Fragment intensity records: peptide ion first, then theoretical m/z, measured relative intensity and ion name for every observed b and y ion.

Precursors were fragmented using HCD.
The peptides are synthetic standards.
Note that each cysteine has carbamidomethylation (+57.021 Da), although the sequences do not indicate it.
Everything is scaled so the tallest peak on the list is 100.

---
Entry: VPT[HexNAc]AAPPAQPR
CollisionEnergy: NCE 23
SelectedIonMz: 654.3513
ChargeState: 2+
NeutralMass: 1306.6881
mz: [197.128, 272.172, 333.190, 368.709, 501.255, 568.320, 572.293, 604.817, 643.330, 665.373, 736.410, 807.447]
ab: [9, 3, 9, 1, 2, 2, 1, 8, 8, 100, 20, 12]
ion: ["b2", "y2", "y6++", "y7++", "b3", "y5", "b4", "y10++", "b5", "y6", "y7", "y8"]

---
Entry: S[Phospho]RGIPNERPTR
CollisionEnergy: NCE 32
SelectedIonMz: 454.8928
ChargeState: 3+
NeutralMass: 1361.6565
mz: [175.119, 187.113, 265.164, 276.167, 329.685, 373.219, 435.233, 491.775, 494.212, 520.286]
ab: [37, 10, 34, 4, 10, 71, 73, 19, 10, 100]
ion: ["y1", "y3++", "y4++", "y2", "y5++", "y3", "y7++", "y8++", "b4", "y9++"]

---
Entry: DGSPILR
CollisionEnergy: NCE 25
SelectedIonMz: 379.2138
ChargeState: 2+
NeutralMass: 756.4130
mz: [173.056, 175.119, 249.674, 260.088, 288.203, 293.190, 401.287, 498.340, 585.372, 642.393]
ab: [22, 7, 71, 12, 13, 8, 18, 100, 10, 2]
ion: ["b2", "y1", "y4++", "b3", "y2", "y5++", "y3", "y4", "y5", "y6"]

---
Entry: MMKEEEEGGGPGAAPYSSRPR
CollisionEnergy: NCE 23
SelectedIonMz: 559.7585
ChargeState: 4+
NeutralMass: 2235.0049
mz: [175.119, 214.640, 263.088, 272.172, 386.872, 389.659, 405.879, 424.886, 431.730, 443.893, 454.180, 467.249, 482.691, 486.908, 502.767, 511.202, 520.226, 531.278, 539.713, 579.804, 588.239, 608.315, 636.826, 649.268, 652.268, 658.649, 665.337, 702.329, 729.858, 778.311, 907.354, 964.375, 1021.396, 1078.418]
ab: [1, 2, 4, 1, 100, 3, 28, 3, 6, 12, 10, 17, 5, 2, 8, 3, 2, 29, 12, 76, 2, 14, 21, 2, 3, 21, 37, 29, 8, 5, 5, 3, 6, 13]
ion: ["y1", "y3++", "b2", "y2", "y11+++", "b6++", "y12+++", "y13+++", "y7++", "y14+++", "b7++", "y8++", "b8++", "y15+++", "y9++", "b9++", "b4", "y10++", "b10++", "y11++", "b11++", "y12++", "y13++", "b5", "b13++", "y19+++", "y14++", "y20+++", "y15++", "b6", "b7", "b8", "b9", "b10"]